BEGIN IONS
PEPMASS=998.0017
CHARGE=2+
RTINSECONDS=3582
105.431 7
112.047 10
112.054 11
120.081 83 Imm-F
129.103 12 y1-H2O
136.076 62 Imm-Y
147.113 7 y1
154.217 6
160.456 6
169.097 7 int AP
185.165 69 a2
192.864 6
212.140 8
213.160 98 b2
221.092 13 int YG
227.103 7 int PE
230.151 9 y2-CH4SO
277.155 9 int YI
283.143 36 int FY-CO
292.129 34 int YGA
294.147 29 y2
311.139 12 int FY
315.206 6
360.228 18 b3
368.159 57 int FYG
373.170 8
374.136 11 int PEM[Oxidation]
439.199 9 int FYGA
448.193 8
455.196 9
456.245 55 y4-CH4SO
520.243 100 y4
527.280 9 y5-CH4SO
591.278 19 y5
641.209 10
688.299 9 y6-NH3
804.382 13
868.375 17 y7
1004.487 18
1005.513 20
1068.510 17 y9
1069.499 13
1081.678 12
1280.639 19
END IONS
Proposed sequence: IVFYGAYITVYNAPEM[Oxidation]K - 99%
Modifications: oxidation on M16; Calculated monoisotopic mass: 1993.9859 Da; Mass error: +1.5 ppm; Matched intensity: 81%; Bond coverage: 8 of 16; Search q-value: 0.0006; Source protein: Major outer sheath protein (TPE_2758, S5ZXI9)

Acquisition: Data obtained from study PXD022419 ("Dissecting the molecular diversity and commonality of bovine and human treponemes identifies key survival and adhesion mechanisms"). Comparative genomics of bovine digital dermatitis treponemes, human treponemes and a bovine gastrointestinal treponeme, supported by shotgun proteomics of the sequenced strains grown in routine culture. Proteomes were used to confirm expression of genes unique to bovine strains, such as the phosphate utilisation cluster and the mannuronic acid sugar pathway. Conditions of this sample: organism: Treponema pedis; material: cell pellet. Cleaved with trypsin. Acquired on Q Exactive.